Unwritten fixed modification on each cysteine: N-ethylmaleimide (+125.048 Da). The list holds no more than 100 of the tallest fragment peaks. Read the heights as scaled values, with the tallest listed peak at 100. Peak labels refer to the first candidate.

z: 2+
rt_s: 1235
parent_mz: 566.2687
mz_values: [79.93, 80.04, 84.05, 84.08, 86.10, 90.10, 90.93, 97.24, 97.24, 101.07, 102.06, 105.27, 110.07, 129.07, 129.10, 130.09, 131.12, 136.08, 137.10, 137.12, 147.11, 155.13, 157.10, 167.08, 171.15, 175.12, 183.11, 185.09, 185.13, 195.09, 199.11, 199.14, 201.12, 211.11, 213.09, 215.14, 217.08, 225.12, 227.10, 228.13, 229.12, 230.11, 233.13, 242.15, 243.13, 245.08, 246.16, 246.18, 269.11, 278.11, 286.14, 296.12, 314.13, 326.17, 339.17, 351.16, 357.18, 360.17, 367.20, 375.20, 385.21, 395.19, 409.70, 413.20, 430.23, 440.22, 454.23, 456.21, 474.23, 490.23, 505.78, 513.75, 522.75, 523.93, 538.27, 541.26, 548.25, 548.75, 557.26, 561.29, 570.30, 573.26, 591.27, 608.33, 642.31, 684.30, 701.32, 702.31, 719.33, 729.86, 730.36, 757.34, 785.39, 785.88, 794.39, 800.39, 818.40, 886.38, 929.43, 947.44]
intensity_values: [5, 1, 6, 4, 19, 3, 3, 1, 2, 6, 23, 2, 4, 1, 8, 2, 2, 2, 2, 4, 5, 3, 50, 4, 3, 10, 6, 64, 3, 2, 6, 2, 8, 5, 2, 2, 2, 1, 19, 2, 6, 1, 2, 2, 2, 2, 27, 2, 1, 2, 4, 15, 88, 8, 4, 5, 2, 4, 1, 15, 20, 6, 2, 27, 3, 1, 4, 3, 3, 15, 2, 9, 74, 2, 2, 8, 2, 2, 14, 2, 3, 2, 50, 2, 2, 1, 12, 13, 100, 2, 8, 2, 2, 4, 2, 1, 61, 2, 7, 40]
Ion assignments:
- 175.12: y1 +R
- 246.16: y2 +A
- 375.20: y3 +E
- 490.23: y4 +D
- 591.27: y5 +T
- 719.33: y6 +Q
- 360.17: y6^2
- 818.40: y7 +V
- 409.70: y7^2
- 947.44: y8 +E
- 474.23: y8^2
- 522.75: y9^2 +P
- 185.09: b2 +SP
- 314.13: b3 +E
- 413.20: b4 +V
- 541.26: b5 +Q
- 642.31: b6 +T
- 757.34: b7 +D
- 886.38: b8 +E
- 573.26: y5-H2O
- 701.32: y6-H2O
- 702.31: y6-NH3
- 351.16: y6-H2O^2
- 800.39: y7-H2O
- 929.43: y8-H2O
- 513.75: y9-H2O^2
- 167.08: b2-H2O
- 296.12: b3-H2O
- 395.19: b4-H2O
- 157.10: a2
- 286.14: a3
- 385.21: a4
- 557.26: prec-H2O^2
- 199.11: int. PE-CO
- 201.12: int. EV-CO
- 211.11: int. EV-H2O
- 217.08: int. TD
- 227.10: int. PE
- 228.13: int. VQ
- 229.12: int. EV
- 230.11: int. QT
- 245.08: int. DE
- 326.17: int. PEV
- 339.17: int. EVQ-H2O
- 357.18: int. EVQ
- 454.23: int. PEVQ
- 84.05: immonium E-H2O
- 101.07: immonium Q
- 102.06: immonium E
Leading candidate: SPEVQTDEAR 99%
Mods: none
Chemical formula: C45H74N14O20
Bond coverage: 9 of 9
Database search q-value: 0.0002
Residues the ladder does not order: none

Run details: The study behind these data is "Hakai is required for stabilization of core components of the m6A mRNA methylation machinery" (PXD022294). The sample was taken from Drosophila melanogaster. Experimental condition: strain: S2R+; material: cells; silac mix: Hakai knockdown (heavy) vs lacZ control knockdown (light), forward. Proteolytic enzyme: trypsin. The instrument was Q Exactive Plus, and the fragmentation method was HCD.